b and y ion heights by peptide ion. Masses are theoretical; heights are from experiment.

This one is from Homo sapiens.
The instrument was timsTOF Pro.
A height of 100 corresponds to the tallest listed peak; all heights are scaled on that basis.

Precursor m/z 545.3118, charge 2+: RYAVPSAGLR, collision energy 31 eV
345.224 10 y3
391.209 44 b3
416.262 72 y4
490.277 52 b4
503.294 79 y5
600.346 68 y6
674.362 95 b6
699.415 47 y7
745.399 45 b7
770.452 100 y8
802.421 59 b8
915.505 63 b9
933.515 60 y9

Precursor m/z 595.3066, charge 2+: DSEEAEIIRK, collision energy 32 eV
203.066 48 b2
303.214 40 y2
332.109 100 b3
416.298 16 y3
461.151 43 b4
529.382 84 y4
532.189 52 b5
658.425 82 y5
661.231 55 b6
729.462 41 y6
774.315 43 b7
858.504 54 y7
887.399 18 b8
987.547 18 y8
1074.579 43 y9

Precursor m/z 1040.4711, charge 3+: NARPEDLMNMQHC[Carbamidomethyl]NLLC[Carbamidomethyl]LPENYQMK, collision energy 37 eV
342.188 7 b3
521.243 27 b9^2+
569.275 12 y4
683.311 20 b6
683.318 6 y5
799.337 30 b13^2+
909.413 17 y7
910.418 38 y14^2+
912.901 19 b15^2+
969.443 25 b16^2+
1022.498 45 y8
1039.968 14 y16^2+
1041.478 100 b9
1106.000 18 b18^2+
1219.051 29 y19^2+

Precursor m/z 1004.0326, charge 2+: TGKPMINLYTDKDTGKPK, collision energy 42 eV
147.113 11 y1
244.166 100 y2
287.171 52 b3
530.330 33 y5
628.349 46 b6
645.357 32 y6
742.392 46 b7
773.452 72 y7
855.476 41 b8
1152.589 34 y10
1234.614 11 b11

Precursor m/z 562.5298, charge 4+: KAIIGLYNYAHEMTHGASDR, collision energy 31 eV
313.223 33 b3
321.651 31 y6^2+
372.175 69 y7^2+
377.178 22 y3
426.307 29 b4
437.695 40 y8^2+
448.215 35 y4
483.329 69 b5
505.237 46 y5
570.746 100 y10^2+
596.413 88 b6
606.265 24 y11^2+
642.295 47 y6
687.796 38 y12^2+
743.343 51 y7
744.818 51 y13^2+
752.884 25 b13^2+
759.476 25 b7
826.350 65 y14^2+
874.384 38 y8
911.402 78 y16^2+
967.944 43 y17^2+
1003.426 12 y9
1107.620 29 b10
1140.485 12 y10
1211.522 29 y11
1374.586 13 y12

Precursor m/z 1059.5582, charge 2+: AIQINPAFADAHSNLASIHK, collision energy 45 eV
284.172 100 y2
313.187 42 b3
397.256 51 y3
426.271 32 b4
540.314 16 b5
555.325 76 y5
668.409 13 y6
782.452 67 y7
926.509 30 b9
1112.573 59 b11
1192.607 13 y11
1410.712 13 y13

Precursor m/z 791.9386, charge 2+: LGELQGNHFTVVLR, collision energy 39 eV
288.203 39 y2
300.155 48 b3
387.271 98 y3
413.239 31 b4
486.340 39 y4
541.298 49 b5
587.388 100 y5
598.320 28 b6
712.362 14 b7
734.456 31 y6
849.421 13 b8
871.515 21 y7
985.558 21 y8
996.490 39 b9
1042.579 58 y9
1097.537 15 b10
1170.638 32 y10
1196.606 56 b11

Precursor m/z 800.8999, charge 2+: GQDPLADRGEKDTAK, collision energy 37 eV
218.150 84 y2
319.198 41 y3
398.167 84 b4
434.225 37 y4
511.251 100 b5
562.320 66 y5
582.288 44 b6
697.315 33 b7
748.384 34 y7
853.416 38 b8
904.485 60 y8
1019.512 29 y9
1090.549 29 y10
1282.602 30 b12
1300.686 14 y12

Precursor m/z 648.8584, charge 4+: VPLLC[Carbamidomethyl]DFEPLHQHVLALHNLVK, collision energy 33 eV
310.213 79 b3
362.229 100 y6^2+
423.297 53 b4
473.308 32 y4
572.353 85 y10^2+
583.327 72 b5
610.367 35 y5
698.354 61 b6
723.451 65 y6
761.454 57 y13^2+
793.893 91 b13^2+
794.488 87 y7
809.981 68 y14^2+
874.502 53 y15^2+
1005.550 80 y17^2+
1085.565 49 y18^2+
1271.758 16 y11